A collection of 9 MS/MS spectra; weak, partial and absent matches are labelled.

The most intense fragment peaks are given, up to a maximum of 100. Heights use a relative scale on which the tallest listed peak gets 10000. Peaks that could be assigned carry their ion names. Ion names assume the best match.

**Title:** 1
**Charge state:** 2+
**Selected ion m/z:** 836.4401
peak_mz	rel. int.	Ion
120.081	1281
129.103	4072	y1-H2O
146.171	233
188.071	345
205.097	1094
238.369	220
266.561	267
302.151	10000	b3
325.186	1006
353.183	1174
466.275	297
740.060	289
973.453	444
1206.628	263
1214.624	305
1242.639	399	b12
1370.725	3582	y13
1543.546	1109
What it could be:
1. MGLLALGTALDWPDAK (0.60)

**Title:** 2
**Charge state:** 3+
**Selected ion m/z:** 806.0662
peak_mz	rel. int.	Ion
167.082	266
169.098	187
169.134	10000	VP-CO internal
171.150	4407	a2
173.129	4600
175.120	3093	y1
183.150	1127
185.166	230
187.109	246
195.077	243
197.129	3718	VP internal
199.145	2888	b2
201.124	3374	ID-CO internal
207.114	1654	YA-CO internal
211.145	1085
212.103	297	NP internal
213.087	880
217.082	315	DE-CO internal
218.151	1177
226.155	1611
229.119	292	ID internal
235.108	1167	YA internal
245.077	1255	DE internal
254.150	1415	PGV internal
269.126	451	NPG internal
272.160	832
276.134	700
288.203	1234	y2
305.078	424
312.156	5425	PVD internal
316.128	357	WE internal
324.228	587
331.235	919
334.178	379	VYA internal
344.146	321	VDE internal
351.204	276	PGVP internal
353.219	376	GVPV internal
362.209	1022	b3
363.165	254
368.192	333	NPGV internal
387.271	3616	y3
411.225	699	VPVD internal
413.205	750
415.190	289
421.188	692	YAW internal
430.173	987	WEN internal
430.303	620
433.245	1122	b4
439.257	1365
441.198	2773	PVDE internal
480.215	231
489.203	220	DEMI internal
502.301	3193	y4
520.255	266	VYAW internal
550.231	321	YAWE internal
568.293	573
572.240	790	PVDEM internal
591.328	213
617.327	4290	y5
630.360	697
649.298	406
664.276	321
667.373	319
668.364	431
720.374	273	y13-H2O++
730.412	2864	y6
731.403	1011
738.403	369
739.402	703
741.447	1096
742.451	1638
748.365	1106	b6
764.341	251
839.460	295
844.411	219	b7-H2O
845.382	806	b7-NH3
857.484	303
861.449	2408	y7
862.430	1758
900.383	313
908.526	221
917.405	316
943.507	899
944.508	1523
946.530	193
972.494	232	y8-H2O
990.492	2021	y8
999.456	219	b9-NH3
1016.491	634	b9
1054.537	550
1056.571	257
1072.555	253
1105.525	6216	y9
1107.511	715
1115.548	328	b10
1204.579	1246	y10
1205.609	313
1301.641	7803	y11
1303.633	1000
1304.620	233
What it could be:
1. VVYAWENPGVPVDEMIDDVLR (0.99)
Formula: C109H166N26O34S
Order taken from the database: W5-E6, N7-G9

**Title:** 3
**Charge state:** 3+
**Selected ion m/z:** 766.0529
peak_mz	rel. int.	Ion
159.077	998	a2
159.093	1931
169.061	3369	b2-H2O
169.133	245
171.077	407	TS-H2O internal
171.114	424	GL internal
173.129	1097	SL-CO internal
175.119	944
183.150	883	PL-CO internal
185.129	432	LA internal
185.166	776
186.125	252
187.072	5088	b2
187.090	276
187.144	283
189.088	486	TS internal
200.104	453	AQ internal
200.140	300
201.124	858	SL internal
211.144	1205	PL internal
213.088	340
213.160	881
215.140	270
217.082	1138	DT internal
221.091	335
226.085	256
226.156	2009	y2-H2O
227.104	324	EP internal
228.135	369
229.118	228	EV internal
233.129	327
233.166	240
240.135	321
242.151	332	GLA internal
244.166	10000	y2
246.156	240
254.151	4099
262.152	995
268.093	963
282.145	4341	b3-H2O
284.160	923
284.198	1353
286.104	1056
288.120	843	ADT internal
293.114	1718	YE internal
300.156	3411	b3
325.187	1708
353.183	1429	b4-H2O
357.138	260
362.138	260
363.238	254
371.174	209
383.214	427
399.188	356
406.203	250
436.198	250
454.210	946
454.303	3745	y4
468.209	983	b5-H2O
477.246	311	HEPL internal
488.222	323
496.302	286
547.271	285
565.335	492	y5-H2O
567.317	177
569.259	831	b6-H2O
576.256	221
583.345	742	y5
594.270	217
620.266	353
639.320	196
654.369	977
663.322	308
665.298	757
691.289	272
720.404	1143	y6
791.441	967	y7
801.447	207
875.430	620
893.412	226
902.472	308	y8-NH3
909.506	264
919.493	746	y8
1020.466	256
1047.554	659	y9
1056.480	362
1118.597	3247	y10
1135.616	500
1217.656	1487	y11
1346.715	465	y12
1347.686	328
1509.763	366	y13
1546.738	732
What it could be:
1. EGLADTSLYEVAQQAHEPLPK (0.99)
Formula: C101H158N26O35
Order taken from the database: E1-G2, A4-L8, P18-L19, P20-K21

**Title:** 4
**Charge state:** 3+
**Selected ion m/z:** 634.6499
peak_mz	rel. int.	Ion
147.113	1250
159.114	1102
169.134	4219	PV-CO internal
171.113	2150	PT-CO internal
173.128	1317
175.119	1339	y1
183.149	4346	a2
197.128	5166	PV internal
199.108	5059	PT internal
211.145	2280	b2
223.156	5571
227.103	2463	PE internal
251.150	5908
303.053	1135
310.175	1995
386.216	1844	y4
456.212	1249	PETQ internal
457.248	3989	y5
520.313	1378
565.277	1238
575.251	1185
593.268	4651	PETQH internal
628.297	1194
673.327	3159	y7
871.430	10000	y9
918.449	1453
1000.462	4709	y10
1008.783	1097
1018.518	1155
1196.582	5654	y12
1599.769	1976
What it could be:
1. IPETQHPVEPTSEAGGPR (0.90)
Formula: C81H128N24O29
Order taken from the database: I1-P2, E3-H6, P7-V8, P10-T11, S12-E13, G15-P17

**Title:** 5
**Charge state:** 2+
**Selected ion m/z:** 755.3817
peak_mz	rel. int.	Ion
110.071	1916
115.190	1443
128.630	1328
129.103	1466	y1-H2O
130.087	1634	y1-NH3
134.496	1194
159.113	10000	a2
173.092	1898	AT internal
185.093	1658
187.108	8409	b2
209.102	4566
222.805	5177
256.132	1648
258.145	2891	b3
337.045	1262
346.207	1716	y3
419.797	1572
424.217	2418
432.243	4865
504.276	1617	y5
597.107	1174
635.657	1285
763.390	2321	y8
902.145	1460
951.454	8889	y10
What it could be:
1. SVATTVGMTGTSAAQK (0.90)
Formula: C61H108N18O24S
Order taken from the database: S1-V2, T4-V6, G7-M8, T9-T11, S12-A13, A14-K16

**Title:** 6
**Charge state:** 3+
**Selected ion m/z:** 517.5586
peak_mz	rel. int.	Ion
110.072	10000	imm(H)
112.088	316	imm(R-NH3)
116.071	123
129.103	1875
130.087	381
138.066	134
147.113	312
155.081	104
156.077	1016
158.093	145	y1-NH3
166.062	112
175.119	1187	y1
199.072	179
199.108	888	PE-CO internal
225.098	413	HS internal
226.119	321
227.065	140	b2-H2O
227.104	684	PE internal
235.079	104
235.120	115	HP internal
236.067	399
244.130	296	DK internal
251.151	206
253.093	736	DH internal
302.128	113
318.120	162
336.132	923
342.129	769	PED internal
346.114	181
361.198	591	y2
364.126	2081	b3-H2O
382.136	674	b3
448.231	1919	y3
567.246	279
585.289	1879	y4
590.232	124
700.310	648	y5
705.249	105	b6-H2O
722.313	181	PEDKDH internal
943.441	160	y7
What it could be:
1. EDHPEDKDHSWR (0.99)
Formula: C65H91N21O24
Order taken from the database: E1-H3, P4-E5, D6-K7

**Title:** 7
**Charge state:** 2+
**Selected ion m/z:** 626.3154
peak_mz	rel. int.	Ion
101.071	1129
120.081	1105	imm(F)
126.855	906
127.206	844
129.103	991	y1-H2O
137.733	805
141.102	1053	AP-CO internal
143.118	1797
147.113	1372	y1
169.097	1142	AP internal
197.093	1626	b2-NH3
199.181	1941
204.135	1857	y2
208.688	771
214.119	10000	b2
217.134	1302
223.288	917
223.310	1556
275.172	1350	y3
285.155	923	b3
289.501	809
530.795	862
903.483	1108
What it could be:
1. VNAPFM[Oxidation]MAVAGK (0.45)
2. VNAPFMM[Oxidation]AVAGK (0.45)

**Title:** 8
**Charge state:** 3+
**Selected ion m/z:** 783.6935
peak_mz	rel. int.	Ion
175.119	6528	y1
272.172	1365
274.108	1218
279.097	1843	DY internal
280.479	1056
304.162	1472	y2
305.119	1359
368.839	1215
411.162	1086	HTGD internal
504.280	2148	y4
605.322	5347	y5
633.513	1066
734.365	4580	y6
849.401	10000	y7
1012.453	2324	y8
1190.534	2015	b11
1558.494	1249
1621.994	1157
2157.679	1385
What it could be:
1. ADYIIHTGDFGFYDETSLER (0.90)
Formula: C106H149N25O36
Order taken from the database: A1-G11, S17-L18

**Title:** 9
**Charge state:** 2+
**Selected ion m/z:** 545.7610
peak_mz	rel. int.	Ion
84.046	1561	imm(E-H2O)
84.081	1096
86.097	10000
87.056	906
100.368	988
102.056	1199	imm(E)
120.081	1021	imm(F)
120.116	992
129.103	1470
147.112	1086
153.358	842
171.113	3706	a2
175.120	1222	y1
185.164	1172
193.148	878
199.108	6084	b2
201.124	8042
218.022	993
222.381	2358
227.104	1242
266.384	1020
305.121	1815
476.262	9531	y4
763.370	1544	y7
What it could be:
1. TPEATDPFGR (0.90)
Formula: C47H71N13O17
Order taken from the database: T1-P2, A4-D6, P7-G9

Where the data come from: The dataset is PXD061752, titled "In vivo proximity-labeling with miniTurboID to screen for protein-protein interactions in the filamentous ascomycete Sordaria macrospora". Derived from Sordaria macrospora. The enzyme used for digestion was trypsin. The instrument used was Q Exactive HF. Fragment m/z values are singly charged equivalents where a charge could be assigned, and as recorded otherwise.